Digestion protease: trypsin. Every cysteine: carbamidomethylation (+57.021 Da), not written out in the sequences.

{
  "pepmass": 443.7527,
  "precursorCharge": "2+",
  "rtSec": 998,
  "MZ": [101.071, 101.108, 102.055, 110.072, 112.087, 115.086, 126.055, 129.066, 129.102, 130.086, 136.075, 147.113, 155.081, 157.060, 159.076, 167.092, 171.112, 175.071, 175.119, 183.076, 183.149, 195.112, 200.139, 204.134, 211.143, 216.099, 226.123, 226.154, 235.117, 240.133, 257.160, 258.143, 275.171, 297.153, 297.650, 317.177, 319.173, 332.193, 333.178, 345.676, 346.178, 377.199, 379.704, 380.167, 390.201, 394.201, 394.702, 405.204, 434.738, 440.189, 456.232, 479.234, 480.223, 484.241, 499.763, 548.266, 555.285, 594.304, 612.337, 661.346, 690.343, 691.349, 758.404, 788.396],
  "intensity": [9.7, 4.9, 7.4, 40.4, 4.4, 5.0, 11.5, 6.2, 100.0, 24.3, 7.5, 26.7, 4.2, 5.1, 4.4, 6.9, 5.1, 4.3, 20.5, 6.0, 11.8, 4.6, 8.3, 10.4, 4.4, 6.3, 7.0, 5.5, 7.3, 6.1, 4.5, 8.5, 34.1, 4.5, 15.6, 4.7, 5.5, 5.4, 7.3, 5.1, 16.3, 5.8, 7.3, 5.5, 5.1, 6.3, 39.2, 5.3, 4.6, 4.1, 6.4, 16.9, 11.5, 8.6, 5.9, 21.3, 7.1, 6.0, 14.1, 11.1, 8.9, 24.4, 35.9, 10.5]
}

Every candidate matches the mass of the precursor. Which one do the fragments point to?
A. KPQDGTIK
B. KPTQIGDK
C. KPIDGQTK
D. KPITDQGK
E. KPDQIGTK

Chosen: D (KPITDQGK). Match counts for b and y ions: 5 for A, 5 for B, 6 for C, 8 for D and 5 for E.

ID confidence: 99%
Peak identities:
147.113,y1
204.134,y2
332.193,y3
548.266,y5
661.346,y6
758.404,y7
379.704,y7 2+
226.154,b2
129.102,y1-H2O
130.086,y1-NH3
101.108,a1
101.071,imm(Q)